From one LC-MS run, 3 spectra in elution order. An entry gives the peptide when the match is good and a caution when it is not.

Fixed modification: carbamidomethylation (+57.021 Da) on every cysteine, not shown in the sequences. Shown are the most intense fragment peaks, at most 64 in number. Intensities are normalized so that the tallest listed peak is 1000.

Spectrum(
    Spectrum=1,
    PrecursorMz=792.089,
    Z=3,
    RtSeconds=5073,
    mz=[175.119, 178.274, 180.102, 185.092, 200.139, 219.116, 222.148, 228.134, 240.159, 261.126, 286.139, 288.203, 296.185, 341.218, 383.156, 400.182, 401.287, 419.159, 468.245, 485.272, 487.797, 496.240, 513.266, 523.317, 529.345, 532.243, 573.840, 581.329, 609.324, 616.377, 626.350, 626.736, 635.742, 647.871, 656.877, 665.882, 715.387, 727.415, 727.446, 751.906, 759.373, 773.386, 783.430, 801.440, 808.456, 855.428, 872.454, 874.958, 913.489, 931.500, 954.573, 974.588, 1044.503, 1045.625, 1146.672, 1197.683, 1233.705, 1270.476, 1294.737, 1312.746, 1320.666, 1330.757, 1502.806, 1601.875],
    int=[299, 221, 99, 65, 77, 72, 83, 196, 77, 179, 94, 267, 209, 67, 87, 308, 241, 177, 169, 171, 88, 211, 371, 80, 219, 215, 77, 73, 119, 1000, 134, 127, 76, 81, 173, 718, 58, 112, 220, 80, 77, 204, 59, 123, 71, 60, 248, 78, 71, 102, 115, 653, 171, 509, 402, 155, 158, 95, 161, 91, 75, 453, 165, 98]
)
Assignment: unidentified

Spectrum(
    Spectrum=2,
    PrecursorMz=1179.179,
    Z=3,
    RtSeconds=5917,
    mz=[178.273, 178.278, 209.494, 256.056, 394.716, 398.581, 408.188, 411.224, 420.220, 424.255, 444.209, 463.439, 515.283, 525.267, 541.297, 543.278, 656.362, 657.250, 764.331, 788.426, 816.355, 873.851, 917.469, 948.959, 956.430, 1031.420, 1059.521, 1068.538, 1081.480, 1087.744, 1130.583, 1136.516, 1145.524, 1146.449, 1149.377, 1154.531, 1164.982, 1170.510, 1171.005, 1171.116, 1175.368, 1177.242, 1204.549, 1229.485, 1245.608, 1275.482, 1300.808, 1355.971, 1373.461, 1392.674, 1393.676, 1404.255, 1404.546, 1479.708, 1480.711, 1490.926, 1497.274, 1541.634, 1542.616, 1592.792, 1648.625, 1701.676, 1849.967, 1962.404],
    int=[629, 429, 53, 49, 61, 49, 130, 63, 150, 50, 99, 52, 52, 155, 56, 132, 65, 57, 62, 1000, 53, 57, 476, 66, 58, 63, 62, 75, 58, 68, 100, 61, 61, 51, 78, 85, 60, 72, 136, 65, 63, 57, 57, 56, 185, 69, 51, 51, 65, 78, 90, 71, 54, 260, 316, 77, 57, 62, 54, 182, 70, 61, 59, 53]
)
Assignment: LPNVS[Phospho]S[Phospho]AGQDDEQQQSVISFDNVEPGTISTGR
Confidence in the match: 85%
Close rivals: anything else (prob. 15%)
Monoisotopic mass: 3534.5189 Da
Interpreted peaks: [(788.43, "y8"), (917.47, "y9"), (1480.71, "y14 iso1"), (1479.71, "y14"), (1245.61, "y12"), (1592.79, "y15"), (420.22, "y4"), (1130.58, "y11"), (1393.68, "y13 iso1"), (1392.67, "y13"), (1275.48, "b12-H3PO4"), (1373.46, "b12"), (1031.42, "b10-H3PO4"), (394.72, "y8 2+"), (1146.45, "b11-H3PO4"), (424.26, "b4")]

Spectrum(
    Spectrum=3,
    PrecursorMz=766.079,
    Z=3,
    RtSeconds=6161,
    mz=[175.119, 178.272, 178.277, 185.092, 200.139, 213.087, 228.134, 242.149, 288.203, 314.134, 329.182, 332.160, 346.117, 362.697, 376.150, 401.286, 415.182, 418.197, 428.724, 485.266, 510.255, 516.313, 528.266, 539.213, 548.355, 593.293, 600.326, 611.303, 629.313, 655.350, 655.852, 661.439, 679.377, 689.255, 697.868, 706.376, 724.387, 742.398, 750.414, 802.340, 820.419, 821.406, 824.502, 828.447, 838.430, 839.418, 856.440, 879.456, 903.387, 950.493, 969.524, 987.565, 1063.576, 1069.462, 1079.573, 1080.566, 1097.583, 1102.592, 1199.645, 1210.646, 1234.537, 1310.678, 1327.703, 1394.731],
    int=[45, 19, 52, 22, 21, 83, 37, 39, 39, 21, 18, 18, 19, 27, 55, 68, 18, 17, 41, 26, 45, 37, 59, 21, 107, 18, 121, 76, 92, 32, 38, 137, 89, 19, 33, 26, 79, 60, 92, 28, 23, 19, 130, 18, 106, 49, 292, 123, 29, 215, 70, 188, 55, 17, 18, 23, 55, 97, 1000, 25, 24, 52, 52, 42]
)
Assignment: TPDTLTLNIQPDYYLFLLR
Confidence in the match: 99%
Close rivals: none
Monoisotopic mass: 2295.2151 Da
Interpreted peaks: [(1199.65, "y9"), (856.44, "b8"), (987.57, "y7"), (661.44, "y5"), (824.50, "y6"), (600.33, "y9 2+"), (548.36, "y4"), (838.43, "b8-H2O"), (1102.59, "y8"), (629.31, "b6"), (213.09, "int PD"), (724.39, "b7-H2O"), (611.30, "b6-H2O"), (969.52, "b9"), (401.29, "y3"), (742.40, "b7"), (528.27, "b5"), (376.15, "int PDY"), (1097.58, "b10"), (1327.70, "y10"), (1310.68, "y10-NH3"), (839.42, "b8-NH3"), (510.26, "b5-H2O"), (175.12, "y1"), (288.20, "y2"), (242.15, "int IQ"), (655.85, "y10-H2O 2+ iso1"), (228.13, "int LN"), (655.35, "y10-H2O 2+"), (1080.57, "b10-NH3"), (185.09, "int PD-CO"), (200.14, "int LN-CO"), (314.13, "b3"), (539.21, "int PDYY"), (1079.57, "b10-H2O"), (329.18, "int TLN"), (828.45, "a8"), (415.18, "b4")]
Probable second peptide in the scan: ANCVDEITPSFIAEAYDLLR, 3+, precursor 766.38. Ions: b3 346.12, y4 516.31, y5 679.38, b6 689.26, y6 750.41, b7 802.34, y7 879.46, b8 903.39, y8 950.49, y9 1063.58, y10 1210.65, b11 1234.54, y12 1394.73

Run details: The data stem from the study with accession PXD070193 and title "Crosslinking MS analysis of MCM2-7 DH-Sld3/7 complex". Sample: Saccharomyces cerevisiae. Peptides were generated by digestion with trypsin. The instrument was Orbitrap Fusion Lumos.